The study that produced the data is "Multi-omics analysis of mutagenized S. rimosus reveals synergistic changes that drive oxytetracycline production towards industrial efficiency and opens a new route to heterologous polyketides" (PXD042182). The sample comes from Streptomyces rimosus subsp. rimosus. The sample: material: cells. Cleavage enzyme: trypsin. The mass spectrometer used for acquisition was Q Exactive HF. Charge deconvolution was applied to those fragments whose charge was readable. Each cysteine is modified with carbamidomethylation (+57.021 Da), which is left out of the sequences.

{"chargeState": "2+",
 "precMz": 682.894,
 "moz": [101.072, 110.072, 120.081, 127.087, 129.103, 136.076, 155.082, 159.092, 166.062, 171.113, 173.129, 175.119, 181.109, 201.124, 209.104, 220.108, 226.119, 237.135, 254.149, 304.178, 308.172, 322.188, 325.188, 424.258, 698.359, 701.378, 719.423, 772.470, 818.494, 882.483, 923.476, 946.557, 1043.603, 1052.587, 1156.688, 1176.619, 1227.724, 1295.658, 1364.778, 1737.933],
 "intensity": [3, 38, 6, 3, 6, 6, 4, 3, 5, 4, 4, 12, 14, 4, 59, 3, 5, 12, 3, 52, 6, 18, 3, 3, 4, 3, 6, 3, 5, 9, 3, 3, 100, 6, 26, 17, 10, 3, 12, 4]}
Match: HALPQVFNVALR
Estimated confidence: very high, 99%
Also possible: n/a
Chemical formula: C63H101N19O15
Backbone bonds with an ion: 7 of 11
From protein: Linear gramicidin synthase subunit B (lgrB1, A0ABY3YSQ8)
Position in protein: 2130-2141
Taxon: Streptomyces rimosus
Order not shown by the fragments: F7-L11
Peak annotations: 101.072 Imm-Q, 110.072 Imm-H, 120.081 Imm-F, 171.113 int VA, 175.119 y1, 181.109 a2, 209.104 b2, 226.119 int PQ, 304.178 b3-H2O, 322.188 b3, 325.188 int PQV, 719.423 y6, 818.494 y7, 946.557 y8, 1043.603 y9, 1156.688 y10, 1227.724 y11, 1364.778 precursor